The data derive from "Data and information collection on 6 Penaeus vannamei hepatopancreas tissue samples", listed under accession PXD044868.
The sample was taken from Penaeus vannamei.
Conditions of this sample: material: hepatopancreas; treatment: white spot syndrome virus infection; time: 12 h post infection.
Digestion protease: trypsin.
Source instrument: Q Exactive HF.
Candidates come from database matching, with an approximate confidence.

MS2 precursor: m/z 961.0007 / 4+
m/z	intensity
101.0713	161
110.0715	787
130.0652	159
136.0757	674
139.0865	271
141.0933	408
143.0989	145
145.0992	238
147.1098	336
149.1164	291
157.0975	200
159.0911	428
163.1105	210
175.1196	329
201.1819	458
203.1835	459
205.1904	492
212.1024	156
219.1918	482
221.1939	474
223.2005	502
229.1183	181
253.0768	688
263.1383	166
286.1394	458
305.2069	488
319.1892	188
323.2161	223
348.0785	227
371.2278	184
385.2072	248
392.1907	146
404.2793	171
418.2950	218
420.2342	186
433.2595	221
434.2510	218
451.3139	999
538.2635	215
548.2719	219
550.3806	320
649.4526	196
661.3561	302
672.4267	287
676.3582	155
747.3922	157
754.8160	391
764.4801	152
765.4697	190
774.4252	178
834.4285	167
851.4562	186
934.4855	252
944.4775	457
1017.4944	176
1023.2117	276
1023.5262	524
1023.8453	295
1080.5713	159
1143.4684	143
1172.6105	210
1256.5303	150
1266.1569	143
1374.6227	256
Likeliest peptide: IDGIVYLPGGPTQWGQNEQEEADK(itraq8)FDVVK(itraq8)
Estimated probability: 90%
Close rivals: nothing close
PTMs: an iTRAQ 8-plex tag on K24 and an iTRAQ 8-plex tag on K29 | Molecular formula: C159[13C]14H266N42[15N]2O54 | Calculated mass: 3839.9831 Da | Backbone bonds with an ion: 11 of 28 | Protein match: Uncharacterized protein (C7M84_022289, A0A3R7MS62) | Protein positions: 76-104 | Species: Penaeus vannamei | Measured neutral mass: 3839.974 Da | Residues whose order the peaks leave open: I1-D2, I4-Y6, P8-W14, G15-E21, A22-D23, K24-F25
Assigned peaks:
* 101.0713 = immonium Q
* 136.0757 = immonium Y
* 159.0911 = immonium W
* 212.1024 = PGG internal
* 229.1183 = b2
* 286.1394 = b3
* 385.2072 = DGIV internal
* 451.3139 = y1
* 538.2635 = PGGPTQ internal
* 550.3806 = y2
* 649.4526 = y3
* 661.3561 = b6
* 672.4267 = y6^2+
* 764.4801 = y4
* 765.4697 = y8^2+
* 774.4252 = b7
* 1172.6105 = y15^2+